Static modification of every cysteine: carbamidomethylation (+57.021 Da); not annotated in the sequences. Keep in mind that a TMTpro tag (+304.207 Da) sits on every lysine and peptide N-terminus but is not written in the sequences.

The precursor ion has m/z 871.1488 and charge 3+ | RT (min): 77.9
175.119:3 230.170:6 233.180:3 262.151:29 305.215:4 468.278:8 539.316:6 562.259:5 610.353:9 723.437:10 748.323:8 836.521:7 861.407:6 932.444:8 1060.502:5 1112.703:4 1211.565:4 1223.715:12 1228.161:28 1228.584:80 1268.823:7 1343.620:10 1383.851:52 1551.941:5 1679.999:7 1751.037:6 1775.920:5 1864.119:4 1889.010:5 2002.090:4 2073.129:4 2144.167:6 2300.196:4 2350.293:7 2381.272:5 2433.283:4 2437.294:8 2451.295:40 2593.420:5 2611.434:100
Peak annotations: 2611.434 (precursor); 1228.584 (y12); 1383.851 (b7); 262.151 (y2); 723.437 (b4); 1343.620 (y13); 610.353 (b3); 932.444 (y9); 468.278 (b1); 748.323 (y7); 1268.823 (b6); 1679.999 (b10); 2350.293 (b17); 836.521 (b5); 1751.037 (b11); 539.316 (b2); 861.407 (y8); 2144.167 (y18); 562.259 (y5); 1889.010 (y15); 1551.941 (b9); 1060.502 (y10); 1775.920 (y14); 305.215 (tag ion); 1864.119 (b12); 1211.565 (y12-NH3); 2073.129 (y17); 2002.090 (y16); 175.119 (y1)
Interpretation: YAALLKDPAQALGEQGDSR
Posterior probability: 0.99
Modified residues: only the fixed ones
Calculated monoisotopic mass: 2610.4263 Da
Precursor error: -0.6 ppm
Share of listed intensity explained: 78%
Order taken from the database: P8-A9, G13-E14, Q15-D17

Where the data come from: Taxon: Rattus norvegicus. The sample: material: hippocampus; time: young adult (8 weeks old at start); tmt mix: ethanol gavage and water gavage rats; fraction: 10. Proteins were subjected to digestion with trypsin. Data acquired on Q Exactive HF.